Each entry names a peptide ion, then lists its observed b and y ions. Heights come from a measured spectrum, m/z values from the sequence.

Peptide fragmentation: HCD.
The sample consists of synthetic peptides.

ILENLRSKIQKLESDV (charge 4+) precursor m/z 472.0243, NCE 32
118.086	53	y(1)
227.175	18	b(2)
233.113	27	y(2)
320.145	5	y(3)
356.218	1	b(3)
413.743	1	b(7)++
449.188	1	y(4)
466.258	3	y(8)++
470.261	3	b(4)
477.790	11	b(8)++
510.626	4	y(13)+++
522.651	2	b(13)+++
553.641	46	y(14)+++
562.272	2	y(5)
573.822	1	y(10)++
590.004	5	b(15)+++
591.335	100	y(15)+++
598.362	2	b(10)++
651.872	2	y(11)++
662.409	14	b(11)++
690.367	9	y(6)
708.414	6	y(12)++
765.436	30	y(13)++
818.425	8	y(7)
829.957	22	y(14)++
931.509	3	y(8)
954.573	5	b(8)

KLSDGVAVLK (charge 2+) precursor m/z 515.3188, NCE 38
147.113	100	y(1)
242.186	34	b(2)
260.197	93	y(2)
329.218	5	b(3)
336.190	3	b(7)++
359.265	36	y(3)
430.302	47	y(4)
444.245	27	b(4)
501.267	32	b(5)
529.371	5	y(5)
586.392	36	y(6)
600.335	33	b(6)
671.372	68	b(7)
701.419	17	y(7)
770.441	41	b(8)
788.451	96	y(8)
883.525	8	b(9)
901.535	42	y(9)

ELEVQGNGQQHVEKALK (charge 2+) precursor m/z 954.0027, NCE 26
331.234	29	y(3)
372.177	32	b(3)
459.329	29	y(4)
471.245	23	b(4)
588.372	19	y(5)
718.884	27	y(13)++
768.418	50	y(14)++
824.408	56	b(15)++
832.939	57	y(15)++
880.950	90	b(16)++
955.448	100	b(9)
1308.702	25	y(12)
1448.676	23	b(13)

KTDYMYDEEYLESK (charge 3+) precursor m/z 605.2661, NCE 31
147.113	22	y(1)
230.150	3	b(2)
234.145	92	y(2)
320.171	9	y(5)++
345.177	72	b(3)
363.187	57	y(3)
476.271	73	y(4)
508.240	50	b(4)
639.335	100	y(5)
768.377	75	y(6)
802.344	46	b(6)
897.420	54	y(7)
917.371	63	b(7)
1012.447	56	y(8)
1046.414	27	b(8)
1175.456	30	b(9)
1338.519	4	b(10)

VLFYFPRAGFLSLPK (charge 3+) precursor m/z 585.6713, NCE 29
147.113	3	y(1)
213.160	24	b(2)
244.166	46	y(2)
357.250	3	y(3)
360.228	2	b(3)
444.282	2	y(4)
543.327	8	y(10)++
616.861	18	y(11)++
698.393	34	y(12)++
771.927	100	y(13)++
828.469	18	y(14)++
832.493	1	y(8)
1085.647	2	y(10)
1232.715	1	y(11)

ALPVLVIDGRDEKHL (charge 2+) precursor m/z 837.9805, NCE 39
185.128	24	b(2)
269.161	75	y(2)
282.181	34	b(3)
381.250	31	b(4)
854.448	100	y(7)
969.475	42	y(8)
1082.559	46	y(9)
1181.627	76	y(10)
1294.711	54	y(11)
1393.780	15	y(12)
1406.800	28	b(13)
1490.833	26	y(13)

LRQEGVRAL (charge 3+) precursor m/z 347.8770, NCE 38
132.102	26	y(1)
135.600	1	b(2)++
199.629	2	b(3)++
203.139	14	y(2)
229.658	1	y(4)++
270.192	85	b(2)
292.661	1	b(5)++
359.240	100	y(3)
398.251	31	b(3)
420.246	5	b(7)++
455.764	4	b(8)++
458.309	49	y(4)
464.770	19	y(8)++
515.330	91	y(5)
527.294	8	b(4)
584.315	11	b(5)
644.373	9	y(6)
683.383	5	b(6)
772.431	4	y(7)